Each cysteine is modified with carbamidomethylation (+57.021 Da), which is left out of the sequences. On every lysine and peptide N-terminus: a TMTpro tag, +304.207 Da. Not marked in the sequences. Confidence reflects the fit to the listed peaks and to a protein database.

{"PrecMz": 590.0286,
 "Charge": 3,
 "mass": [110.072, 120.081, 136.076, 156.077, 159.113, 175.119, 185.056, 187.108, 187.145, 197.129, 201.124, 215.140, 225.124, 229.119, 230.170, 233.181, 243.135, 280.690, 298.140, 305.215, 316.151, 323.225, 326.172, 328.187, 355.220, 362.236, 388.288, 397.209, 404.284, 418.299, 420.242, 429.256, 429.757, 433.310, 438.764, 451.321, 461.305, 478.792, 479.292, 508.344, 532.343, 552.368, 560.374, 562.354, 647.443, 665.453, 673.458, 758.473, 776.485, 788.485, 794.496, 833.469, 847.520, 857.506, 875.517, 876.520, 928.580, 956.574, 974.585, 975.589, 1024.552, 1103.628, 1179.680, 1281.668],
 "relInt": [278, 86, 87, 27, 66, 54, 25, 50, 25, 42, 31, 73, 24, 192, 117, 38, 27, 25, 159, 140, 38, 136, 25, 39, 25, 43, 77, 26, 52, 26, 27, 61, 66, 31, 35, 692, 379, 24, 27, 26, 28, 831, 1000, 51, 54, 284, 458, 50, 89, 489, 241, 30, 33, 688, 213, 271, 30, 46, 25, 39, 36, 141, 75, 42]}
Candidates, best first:
  GVVLDSVELTK (99%)
PTMs: only the fixed ones
Chemical formula: C67[13C]14H140N14[15N]4O24
Monoisotopic mass: 1767.0639 Da
Explained intensity: 77%
Bond coverage: 10 of 10
Source protein: Perilipin (PLIN2, A0A9F2QW37)
Residues: 143-153
Observed mass: 1767.064 Da
Order not fixed by the main ion series: none
Peak identities: int. SV-CO (159.113); int. SV (187.108); int. LT-CO (187.145); int. LT-H2O (197.129); int. LD-CO (201.124); int. LT (215.140); int. EL-H2O (225.124); int. LD (229.119); int. EL (243.135); int. LDS-H2O (298.140); tag ion (305.215); int. LDS (316.151); int. VLD (328.187); b1 (362.236); a2 (433.310); y1 (451.321); b2 (461.305); y2 (552.368); b3 (560.374); y3-H2O (647.443); y3 (665.453); b4 (673.458); y4-H2O (776.485); b5 (788.485); y4 (794.496); a6 (847.520); b6-H2O (857.506); b6 (875.517); b7-H2O (956.574); b7 (974.585); b8 (1103.628)

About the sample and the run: Species of origin: Python bivittatus. Sample details: material: heart ventricle tissue; mixed: pooled feeding timepoints (TMT multiplex). The peptides result from digestion with trypsin. MS used: Q Exactive HF-X. Fragment peaks have been charge-reduced to 1+ wherever their charge could be determined.